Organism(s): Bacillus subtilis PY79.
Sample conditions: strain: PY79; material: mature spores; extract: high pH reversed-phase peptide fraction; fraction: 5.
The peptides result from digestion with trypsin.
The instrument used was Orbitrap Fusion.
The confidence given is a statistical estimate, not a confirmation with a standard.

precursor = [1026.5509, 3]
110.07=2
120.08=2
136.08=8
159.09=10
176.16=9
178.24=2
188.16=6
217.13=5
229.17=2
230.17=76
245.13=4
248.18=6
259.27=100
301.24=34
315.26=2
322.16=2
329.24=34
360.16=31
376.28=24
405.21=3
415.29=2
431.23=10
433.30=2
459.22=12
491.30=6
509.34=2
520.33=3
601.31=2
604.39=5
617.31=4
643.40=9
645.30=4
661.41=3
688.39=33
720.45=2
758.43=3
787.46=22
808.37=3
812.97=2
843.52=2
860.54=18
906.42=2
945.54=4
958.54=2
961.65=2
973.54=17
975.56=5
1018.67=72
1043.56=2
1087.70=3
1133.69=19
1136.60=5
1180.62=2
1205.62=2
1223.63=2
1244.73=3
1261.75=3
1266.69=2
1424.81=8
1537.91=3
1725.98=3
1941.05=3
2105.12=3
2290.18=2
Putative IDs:
1. (+229.16)-VPFDVWYSETSLYQN(+0.98)GK(+229.16)IDK(+229.16)	firm
Formula: C135[13C]12H220N27[15N]3O41
Theoretical neutral mass: 3076.6366 Da
Explained intensity: 70%
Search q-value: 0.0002
Protein: Arginine--tRNA ligase (argS, P46906)
Location: 255-274
Peak identities:
  120.08 immonium F
  136.08 immonium Y
  159.09 immonium W
  217.13 int(PF-CO)
  230.17 intact tag
  245.13 int(PF)
  301.24 a1
  329.24 b1
  360.16 int(PFD)
  376.28 y1
  405.21 int(LYQ)
  415.29 int(GK(+229.16))
  459.22 int(PFDV)
  491.30 y2
  604.39 y3
  643.40 int(N(+0.98)GK(+229.16)I)
  645.30 int(PFDVW)
  688.39 b4
  787.46 b5
  808.37 int(PFDVWY)
  812.97 y10++
  945.54 a6
  961.65 y4
  973.54 b6
  1018.67 y5
  1133.69 y6
  1136.60 b7
  1205.62 b8-H2O
  1223.63 b8
  1244.73 y7-NH3
  1261.75 y7
  1424.81 y8
  1537.91 y9
  1725.98 y11
  2105.12 y14